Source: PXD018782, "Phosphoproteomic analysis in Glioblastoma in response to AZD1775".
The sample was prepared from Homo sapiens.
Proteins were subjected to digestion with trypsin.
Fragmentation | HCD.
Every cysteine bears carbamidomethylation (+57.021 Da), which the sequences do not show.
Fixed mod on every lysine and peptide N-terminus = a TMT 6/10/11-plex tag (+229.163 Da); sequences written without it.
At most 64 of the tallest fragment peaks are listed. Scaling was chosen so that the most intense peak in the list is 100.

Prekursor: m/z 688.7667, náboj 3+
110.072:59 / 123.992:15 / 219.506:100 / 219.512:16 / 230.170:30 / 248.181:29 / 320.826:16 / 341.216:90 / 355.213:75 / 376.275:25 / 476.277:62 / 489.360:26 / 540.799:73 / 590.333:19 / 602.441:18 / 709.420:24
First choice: ALTGHLEEVVLALLK (0.99)
Modified residues: only the fixed ones
Chemical formula: C90[13C]8H168N20[15N]2O25
Mass error: +1.1 ppm
Bonds covered: 7 of 14
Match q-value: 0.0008
What each peak is:
- 110.072: Imm-H
- 230.170: tag ion
- 355.213: b5 2+
- 376.275: y1
- 476.277: b7 2+
- 489.360: y2
- 540.799: b8 2+
- 590.333: b9 2+
- 602.441: y3
- 709.420: b5